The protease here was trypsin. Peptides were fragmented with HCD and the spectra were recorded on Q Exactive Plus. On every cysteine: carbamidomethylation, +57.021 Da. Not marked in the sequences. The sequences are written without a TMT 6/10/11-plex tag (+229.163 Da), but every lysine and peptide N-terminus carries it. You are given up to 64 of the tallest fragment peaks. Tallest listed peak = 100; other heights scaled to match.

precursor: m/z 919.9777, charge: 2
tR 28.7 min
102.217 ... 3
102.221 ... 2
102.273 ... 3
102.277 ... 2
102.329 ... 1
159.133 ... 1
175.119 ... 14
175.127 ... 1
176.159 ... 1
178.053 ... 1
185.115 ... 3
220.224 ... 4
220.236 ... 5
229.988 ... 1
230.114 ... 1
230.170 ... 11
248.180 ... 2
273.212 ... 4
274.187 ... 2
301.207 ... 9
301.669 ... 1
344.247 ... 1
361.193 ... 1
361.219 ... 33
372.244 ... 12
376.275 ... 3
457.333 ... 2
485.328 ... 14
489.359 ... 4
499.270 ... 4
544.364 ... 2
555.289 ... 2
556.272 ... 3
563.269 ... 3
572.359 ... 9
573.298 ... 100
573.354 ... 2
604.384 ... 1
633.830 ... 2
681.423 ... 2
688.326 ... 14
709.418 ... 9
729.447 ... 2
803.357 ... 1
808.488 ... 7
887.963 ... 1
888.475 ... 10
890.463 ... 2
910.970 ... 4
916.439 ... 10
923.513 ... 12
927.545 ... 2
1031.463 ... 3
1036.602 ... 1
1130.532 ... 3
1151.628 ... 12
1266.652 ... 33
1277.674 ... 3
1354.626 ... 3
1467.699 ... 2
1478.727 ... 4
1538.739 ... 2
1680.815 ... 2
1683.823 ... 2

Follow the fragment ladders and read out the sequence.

The precursor's neutral mass is 1837.941 Da, given m/z 919.9777 and charge 2+.

y ladder (C-terminus first), start = water + proton (19.018):
y1 175.119: +156.101 = R
y2 274.187: +99.068 = V
y3 361.219: +87.032 = S
y5 573.298: +212.079 = a mass that would fit D + P
y6 688.326: +115.028 = D
y7 803.357: +115.031 = D
y8 916.439: +113.082 = L/I
y9 1031.463: +115.024 = D
y10 1130.532: +99.069 = V
y12 1354.626: +224.094 = a mass that would fit H + S
y13 1467.699: +113.073 = L/I
y14 1538.739: +71.040 = A
Whole peptide (MH+) minus the last y ion: 300.21 = A with the terminal +229.16

b series, reading in from the N-terminus, initial value a proton (1.007):
b1 301.207: +300.200 = A with the terminal +229.16
b2 372.244: +71.037 = A
b3 485.328: +113.084 = L/I
b4 572.359: +87.031 = S
b5 709.418: +137.059 = H
b6 808.488: +99.070 = V
b7 923.513: +115.025 = D
b8 1036.602: +113.089 = L/I
b9 1151.628: +115.026 = D
b10 1266.652: +115.024 = D
b12 1478.727: +212.075 = a mass that would fit D + P
Subtract the last b ion from the whole peptide (MH+, less water): 342.21 = an unassigned stretch

That gives AALSHVDLDD[gap 212.075]SVR; these steps do not settle the rest. Any L could be I.

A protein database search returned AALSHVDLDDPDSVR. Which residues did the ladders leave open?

PD accounts for the 212.075 gap (calc. 212.080).
Peptide mass: 1837.937 Da (calculated).

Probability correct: 99%
Fragment ions: 175.12 (y(1)); 274.19 (y(2)); 361.22 (y(3)); 573.30 (y(5)); 688.33 (y(6)); 803.36 (y(7)); 916.44 (y(8)); 1031.46 (y(9)); 1130.53 (y(10)); 1354.63 (y(12)); 1467.70 (y(13)); 1538.74 (y(14)); 301.21 (b(1)); 372.24 (b(2)); 485.33 (b(3)); 572.36 (b(4)); 709.42 (b(5)); 808.49 (b(6)); 923.51 (b(7)); 1036.60 (b(8)); 1151.63 (b(9)); 1266.65 (b(10)); 633.83 (b(10)++); 1478.73 (b(12)); 555.29 (y(5)-H2O); 556.27 (y(5)-NH3); 273.21 (a(1)); 344.25 (a(2)); 457.33 (a(3)); 544.36 (a(4)); 681.42 (a(5)); 910.97 (parent-H2O++); 230.17 (intact tag)